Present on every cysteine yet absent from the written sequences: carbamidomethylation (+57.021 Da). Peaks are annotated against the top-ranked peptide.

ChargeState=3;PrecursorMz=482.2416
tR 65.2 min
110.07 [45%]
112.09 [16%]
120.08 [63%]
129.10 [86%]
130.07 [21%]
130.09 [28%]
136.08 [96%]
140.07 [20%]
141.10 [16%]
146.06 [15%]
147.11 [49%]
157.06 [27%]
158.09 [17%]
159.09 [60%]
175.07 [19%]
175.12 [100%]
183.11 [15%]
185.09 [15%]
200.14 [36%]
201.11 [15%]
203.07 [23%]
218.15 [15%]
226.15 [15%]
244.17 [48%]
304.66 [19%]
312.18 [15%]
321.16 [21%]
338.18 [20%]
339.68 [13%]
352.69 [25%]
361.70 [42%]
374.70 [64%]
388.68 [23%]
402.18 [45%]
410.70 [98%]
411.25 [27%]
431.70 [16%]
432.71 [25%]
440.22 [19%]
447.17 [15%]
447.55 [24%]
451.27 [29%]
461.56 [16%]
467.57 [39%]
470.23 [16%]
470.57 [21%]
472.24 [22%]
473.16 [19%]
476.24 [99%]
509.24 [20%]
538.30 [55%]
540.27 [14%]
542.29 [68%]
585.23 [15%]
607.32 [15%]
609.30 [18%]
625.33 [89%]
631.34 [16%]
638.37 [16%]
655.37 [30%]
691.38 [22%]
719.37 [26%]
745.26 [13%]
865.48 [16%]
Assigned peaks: 175.12 is y1 +R, 338.18 is y2 +Y, 451.27 is y3 +L, 538.30 is y4 +S, 625.33 is y5 +S, 609.30 is y10++, 410.70 is b7++, 158.09 is y1-NH3, 321.16 is y2-NH3, 607.32 is y5-H2O, 304.66 is y5-NH3++, 402.18 is b7-NH3++, 200.14 is a2, 476.24 is precursor-H2O+++, 112.09 is imm R-NH3, 136.08 is imm Y
Likeliest peptide: NLTLKPDSSLYR and a calcium ion in place of two protons (+37.947 Da), position not fixed by the fragments
Confidence: fairly confident
Species: Bos taurus; Measured neutral mass: 1443.703 Da

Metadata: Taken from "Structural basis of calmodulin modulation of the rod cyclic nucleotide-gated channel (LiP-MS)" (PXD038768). Sample from Bos taurus. The sample: material: rod outer segment membranes. Digestion of the proteins employed trypsin. The spectra come from Orbitrap Exploris 480, and fragmentation was by HCD.